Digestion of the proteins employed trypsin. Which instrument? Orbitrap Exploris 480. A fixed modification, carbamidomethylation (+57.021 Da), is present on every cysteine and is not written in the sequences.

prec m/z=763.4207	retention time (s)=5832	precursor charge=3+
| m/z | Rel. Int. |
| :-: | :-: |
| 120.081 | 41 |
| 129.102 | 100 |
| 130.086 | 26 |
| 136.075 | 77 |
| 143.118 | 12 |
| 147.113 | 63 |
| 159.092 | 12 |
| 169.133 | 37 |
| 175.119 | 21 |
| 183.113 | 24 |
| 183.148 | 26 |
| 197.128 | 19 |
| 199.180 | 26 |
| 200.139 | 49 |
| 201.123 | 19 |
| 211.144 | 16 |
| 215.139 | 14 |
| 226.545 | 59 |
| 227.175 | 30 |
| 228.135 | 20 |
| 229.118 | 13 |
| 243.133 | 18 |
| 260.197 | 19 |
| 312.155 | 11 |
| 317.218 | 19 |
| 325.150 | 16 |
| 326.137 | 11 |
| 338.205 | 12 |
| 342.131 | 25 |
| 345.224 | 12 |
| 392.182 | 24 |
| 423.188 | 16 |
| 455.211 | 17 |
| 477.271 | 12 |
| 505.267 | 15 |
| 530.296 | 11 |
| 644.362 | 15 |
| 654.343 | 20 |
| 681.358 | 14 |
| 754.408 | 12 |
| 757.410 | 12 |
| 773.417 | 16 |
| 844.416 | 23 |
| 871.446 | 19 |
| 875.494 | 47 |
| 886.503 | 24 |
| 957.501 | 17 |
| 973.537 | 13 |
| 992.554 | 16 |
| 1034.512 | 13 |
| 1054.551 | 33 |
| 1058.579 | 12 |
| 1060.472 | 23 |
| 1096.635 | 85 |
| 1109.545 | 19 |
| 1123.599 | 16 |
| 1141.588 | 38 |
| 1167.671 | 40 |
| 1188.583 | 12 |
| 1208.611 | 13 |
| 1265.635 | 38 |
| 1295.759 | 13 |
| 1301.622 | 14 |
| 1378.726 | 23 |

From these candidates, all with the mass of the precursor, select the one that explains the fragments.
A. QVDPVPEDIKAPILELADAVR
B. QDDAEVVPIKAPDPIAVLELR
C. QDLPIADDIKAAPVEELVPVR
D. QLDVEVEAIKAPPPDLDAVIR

Option A. The counts of b and y ions that match are 11 for A, 1 for B, 1 for C and 1 for D.

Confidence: 99%
Annotation: y1 (175.119); a2 (200.139); b2 (228.135); internal-VDP (312.155); b3-H2O (325.150); b3-NH3 (326.137); internal-PED (342.131); y3 (345.224); b4-NH3 (423.188); internal-PEDI (455.211); y6 (644.362); internal-PEDIKA (654.343); p-H2O+++ (757.410); y7 (773.417); y16++ (875.494); y8 (886.503); y18++ (973.537); y10 (1096.635); y11 (1167.671); y12 (1295.759)